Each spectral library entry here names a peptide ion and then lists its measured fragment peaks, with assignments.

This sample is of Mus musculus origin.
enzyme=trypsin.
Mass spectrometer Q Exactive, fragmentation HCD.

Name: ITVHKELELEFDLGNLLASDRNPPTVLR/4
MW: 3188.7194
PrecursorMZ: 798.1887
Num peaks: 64
221.092 24
233.164 4
243.134 12 int(EL)
261.161 3
292.129 44
296.197 4 b3-H2O+
394.177 4
411.202 5
439.198 12
443.524 4
451.265 9 b4+
462.213 3
466.760 3 b8-H2O++
476.273 4
476.788 19 y8++
485.757 5
518.317 3
524.287 5
532.310 8 b9++
552.290 3
596.835 14 b10++
609.290 4
613.337 20 y11++
669.876 32 y12++
682.424 14 y6+
696.320 20
708.400 5 b6+
726.419 17 y13++
727.880 26 b12++
746.352 4
767.355 22
783.444 22 y14++
783.940 26 y14++ M+1
796.467 4 y7+
803.444 3 y15-NH3++
811.953 100 y15++
819.442 4
821.481 10 b7+
837.438 5
868.495 58 y16++
914.424 34
916.408 7
917.994 4
926.009 54 y17++
932.528 4 b8-H2O+
950.530 22 b8+
991.027 8 y18-NH3++
996.478 4
999.537 54 y18++
1001.496 4
1025.461 5
1043.472 55
1055.553 13 y19-NH3++
1063.593 5
1064.068 25 y19++
1079.566 4
1120.598 10 y20++
1156.548 34
1192.659 8 b10+
1208.630 5 y11-NH3+
1242.143 4
1303.643 16
1304.625 12
2337.858 5
Assignment confidence: 0.99

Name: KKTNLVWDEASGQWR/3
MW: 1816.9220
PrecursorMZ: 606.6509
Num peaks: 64
129.102 100 b2++
130.065 22
130.086 18
134.994 7
136.076 28
147.113 29
158.092 9 y1-NH3+
159.092 59 W immonium
159.113 9
167.055 9
171.113 8 b3-NH3++
173.128 38
175.119 45 y1+
183.150 7
187.108 7
199.107 8
199.181 18
200.140 9
201.124 30
209.093 9
215.139 10
216.098 18 int(TN)
225.043 35
226.119 20
230.114 7
232.141 8
239.095 40
240.136 9
244.093 7
245.077 7 int(DE)
279.191 7
285.087 24
294.182 17
299.063 23
302.112 17 int(WD)
320.213 19
328.727 37
329.182 22 int(TNL)
329.223 12
361.199 9 y2+
529.249 8 y4-NH3+
536.284 8
545.280 22
546.280 60 y4+
567.367 7 b5-H2O+
585.369 25 b5+
589.304 8
616.284 7 y5-NH3+
633.311 100 y5+
667.416 9 b6-NH3+
671.409 7
672.411 9
684.444 37 b6+
685.439 8
704.348 82 y6+
803.411 7
815.378 21 y7-H2O+
833.394 64 y7+
930.412 8 y8-H2O+
948.419 59 y8+
949.408 31
950.435 8
956.554 18
1134.503 44 y9+
Assignment confidence: 0.99

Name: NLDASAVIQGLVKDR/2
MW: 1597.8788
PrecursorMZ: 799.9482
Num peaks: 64
110.072 40
120.081 64
129.102 90
130.086 9
136.076 44
143.118 8 int(AV-CO)
147.113 17
150.988 7
155.118 7
159.092 8
171.113 7 int(AV)
173.129 26
175.119 53 y1+
183.113 20
185.092 8
187.072 8 int(DA)
200.139 100 a2+
201.124 24
211.108 7 b2-NH3+
212.103 9
215.140 8
216.098 7
226.119 8
226.155 7
228.135 70 b2+
244.166 8
251.150 7
258.145 7 int(SAV)
323.208 18
325.189 8
329.183 7 int(ASAV)
343.161 49 b3+
387.196 7
414.199 21 b4+
444.212 8
445.250 20
501.230 9 b5+
517.309 17 y4+
554.257 11 b6-H2O+
555.249 8
566.369 23
572.268 11 b6+
593.343 21
628.869 7 y12++
654.299 7
657.862 7
671.335 20 b7+
674.325 21
687.417 66 y6+
748.413 7
787.398 24
791.431 22 precursor-NH3++
815.469 58 y7+
872.451 25
915.492 25
928.558 98 y8+
969.471 7
1027.630 63 y9+
1098.666 52 y10+
1185.701 66 y11+
1222.631 10
1224.633 7
1256.733 36 y12+
1371.761 83 y13+
Assignment confidence: 0.99

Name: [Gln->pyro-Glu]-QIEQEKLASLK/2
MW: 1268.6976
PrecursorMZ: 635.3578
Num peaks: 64
101.071 22 Q immonium
102.055 27 E immonium
110.072 27
112.087 6
116.071 10
120.081 24
129.066 12
129.102 100 y1-H2O+
130.086 34 y1-NH3+
136.076 34
143.082 9
143.118 8
147.113 61 y1+
152.071 22
158.092 6
161.092 6
171.076 7
171.113 10
173.129 17
175.120 30
183.113 10
185.128 8
189.087 12
197.129 32 a2+
199.180 8
200.140 7
201.124 22
204.134 14
213.123 6
217.082 9
225.123 12 b2+
228.134 7
240.099 12
240.134 25
258.109 18
258.146 18
260.197 17 y2+
276.166 9
319.140 8
337.125 9
338.173 8
343.234 7
347.229 17 y3+
354.166 11 b3+
357.176 7
371.235 7
373.223 6
418.267 15 y4+
449.771 9 y8-H2O++
450.267 14 y8-NH3++
482.221 7 b4+
514.290 12 y9-H2O++
523.300 6 y9++
531.350 16 y5+
611.267 11 b5+
626.356 10 precursor-H2O++
626.841 15 precursor-NH3++
627.327 9
659.446 13 y6+
788.488 15 y7+
834.460 8
852.445 10 b7+
916.550 6 y8+
992.507 8 b9-H2O+
Assignment confidence: 0.99

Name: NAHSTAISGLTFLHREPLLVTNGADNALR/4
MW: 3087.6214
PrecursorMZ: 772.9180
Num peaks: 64
216.097 11 int(TN)
229.083 19
244.165 23
300.119 19
305.136 12 b3-H2O+
323.147 20 b3+
349.150 11
404.225 23
473.284 33 y4+
498.185 19
517.313 22
550.297 10
582.263 14 b6+
588.310 26 y5+
603.308 14
611.271 11
611.653 15 b17+++
628.335 12
640.348 18
643.336 13
645.370 24
649.347 34 b18+++
659.346 13 y6+
677.710 10
687.041 17 b19+++
695.341 18 b7+
716.370 75 y7+
720.397 12
729.393 19
753.388 11
754.394 11
758.463 10
764.375 11 b8-H2O+
782.377 12 b8+
812.413 12
813.385 14 y8-NH3+
817.440 18
821.389 11 b9-H2O+
830.415 68 y8+
843.932 13
868.448 15 b16++
868.962 10
869.466 13
888.485 29 y16++
888.974 19
914.431 19 y9-NH3+
931.461 100 y9+
935.474 12
943.478 13
945.020 19 y17++
962.504 10
973.515 21 b18++
1003.502 14
1010.538 11
1016.542 19
1017.525 11
1018.558 18 y18++
1030.056 16 b19++
1030.543 42
1032.522 11
1035.517 15 b11-H2O+
1069.078 15 y19++
1079.589 11 b20++
1179.589 16
Assignment confidence: 0.99